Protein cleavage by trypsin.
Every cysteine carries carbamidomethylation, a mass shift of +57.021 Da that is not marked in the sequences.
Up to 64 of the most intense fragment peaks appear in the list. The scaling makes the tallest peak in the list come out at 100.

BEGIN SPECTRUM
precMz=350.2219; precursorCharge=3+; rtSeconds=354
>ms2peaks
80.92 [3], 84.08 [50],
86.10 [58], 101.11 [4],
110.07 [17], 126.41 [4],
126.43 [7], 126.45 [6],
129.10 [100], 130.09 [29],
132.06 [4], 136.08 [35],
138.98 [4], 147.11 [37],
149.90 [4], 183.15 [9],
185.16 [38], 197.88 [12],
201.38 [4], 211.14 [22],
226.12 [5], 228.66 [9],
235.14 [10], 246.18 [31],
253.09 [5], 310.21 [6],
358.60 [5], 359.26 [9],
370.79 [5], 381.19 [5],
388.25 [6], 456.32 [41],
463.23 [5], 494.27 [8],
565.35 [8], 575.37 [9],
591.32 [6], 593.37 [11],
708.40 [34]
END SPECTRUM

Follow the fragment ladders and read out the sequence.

The uncharged mass of the precursor at m/z 350.2219 (3+) is 1047.644 Da.

y ions: C-terminus first, starting mass water plus a proton (19.018):
y1 147.11: +128.09 = K
y2 246.18: +99.07 = V
y3 359.26: +113.08 = L/I
y4 456.32: +97.06 = P
y5 593.37: +137.05 = H
y6 708.40: +115.03 = D
The gap from the last y ion to the whole peptide (MH+) is 340.25, which corresponds to residues not identified by this step

That gives <gap 340.25>DHPLVK; these steps do not settle the rest. Mass does not tell L from I, so L stands for either.

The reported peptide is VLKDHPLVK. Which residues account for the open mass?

340.25 Da is VLK, whose residues add up to 340.247.
The whole peptide comes to 1047.644 Da, against 1047.644 measured.

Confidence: high, 99%
Identified fragments: 147.11 [y1]; 246.18 [y2]; 359.26 [y3]; 456.32 [y4]; 228.66 [y4^2]; 593.37 [y5]; 708.40 [y6]; 129.10 [y1-H2O]; 130.09 [y1-NH3]; 185.16 [a2]; 183.15 [internal PL-CO]; 211.14 [internal PL]; 253.09 [internal DH]; 310.21 [internal PLV]; 381.19 [internal KDH]; 463.23 [internal DHPL]; 494.27 [internal LKDH]; 84.08 [imm(K-NH3)]; 86.10 [imm(L/I)]; 101.11 [imm(K)]; 110.07 [imm(H)]